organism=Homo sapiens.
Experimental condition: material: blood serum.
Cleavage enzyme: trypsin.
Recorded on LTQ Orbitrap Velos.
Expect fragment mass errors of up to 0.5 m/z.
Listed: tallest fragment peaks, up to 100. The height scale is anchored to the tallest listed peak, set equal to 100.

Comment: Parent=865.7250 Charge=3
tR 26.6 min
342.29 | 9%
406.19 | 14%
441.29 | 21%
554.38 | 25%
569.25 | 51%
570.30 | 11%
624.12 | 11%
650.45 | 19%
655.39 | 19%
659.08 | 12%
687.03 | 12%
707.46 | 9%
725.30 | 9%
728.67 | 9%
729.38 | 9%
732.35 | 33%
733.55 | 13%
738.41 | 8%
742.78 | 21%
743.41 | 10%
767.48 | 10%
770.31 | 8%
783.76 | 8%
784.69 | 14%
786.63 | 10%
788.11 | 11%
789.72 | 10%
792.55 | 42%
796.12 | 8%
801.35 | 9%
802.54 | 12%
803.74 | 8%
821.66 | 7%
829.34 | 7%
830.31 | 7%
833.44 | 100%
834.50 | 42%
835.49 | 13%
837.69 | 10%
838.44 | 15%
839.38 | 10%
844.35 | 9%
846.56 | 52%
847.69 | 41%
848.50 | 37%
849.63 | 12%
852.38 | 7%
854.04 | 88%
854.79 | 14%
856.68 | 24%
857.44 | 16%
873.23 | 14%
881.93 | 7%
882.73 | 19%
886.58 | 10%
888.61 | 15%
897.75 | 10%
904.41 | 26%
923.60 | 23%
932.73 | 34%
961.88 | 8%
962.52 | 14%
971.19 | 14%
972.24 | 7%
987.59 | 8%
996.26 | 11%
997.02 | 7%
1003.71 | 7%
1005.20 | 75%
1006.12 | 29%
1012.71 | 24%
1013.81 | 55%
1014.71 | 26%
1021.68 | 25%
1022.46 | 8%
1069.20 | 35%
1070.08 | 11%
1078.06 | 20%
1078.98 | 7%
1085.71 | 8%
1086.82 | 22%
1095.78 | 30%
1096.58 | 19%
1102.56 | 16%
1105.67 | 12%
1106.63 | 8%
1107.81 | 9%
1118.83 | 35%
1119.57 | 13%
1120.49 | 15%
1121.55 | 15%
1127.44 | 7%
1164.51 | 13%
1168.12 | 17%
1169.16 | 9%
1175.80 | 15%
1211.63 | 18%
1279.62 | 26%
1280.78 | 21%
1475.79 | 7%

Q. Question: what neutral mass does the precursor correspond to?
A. Take the m/z, subtract 1.00728, multiply what remains by 3, and you get 2594.153 Da.

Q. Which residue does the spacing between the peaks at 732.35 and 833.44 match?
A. The gap comes to 101.09. The residue that fits is threonine (T), residue mass 101.05.

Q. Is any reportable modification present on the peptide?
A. Yes. To be listed: oxidation on M7, oxidation on M10 and carbamidomethylation on C20.

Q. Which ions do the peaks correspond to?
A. y3 at 406.19, y4 at 569.25, y5 at 732.35, y6 at 833.44, y7 at 904.41, y9 at 1120.49, y11²⁺ at 659.08, y15²⁺ at 897.75, y16²⁺ at 971.19, y17²⁺ at 1021.68, y18²⁺ at 1078.06, y19²⁺ at 1127.44, b3 at 342.29, b4 at 441.29, b5 at 554.38, b6 at 655.39, b7 at 802.54, b10 at 1164.51, b11 at 1279.62, b13 at 1475.79, b13²⁺ at 738.41, b14²⁺ at 796.12, b15²⁺ at 846.56, b16²⁺ at 881.93, b17²⁺ at 932.73, b18²⁺ at 1013.81, b19²⁺ at 1095.78, b20²⁺ at 1175.80, y8-H2O at 987.59, y16-H2O²⁺ at 961.88, b13-H2O²⁺ at 729.38, b17-H2O²⁺ at 923.60, b18-H2O²⁺ at 1005.20, y4 M+1 at 570.30, y6 M+1 at 834.50, b11 M+1 at 1280.78

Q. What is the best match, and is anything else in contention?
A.
#1 NQVVLTM[+15.9949]TNM[+15.9949]DPVDTATYYC[+57.0215]AR - 99%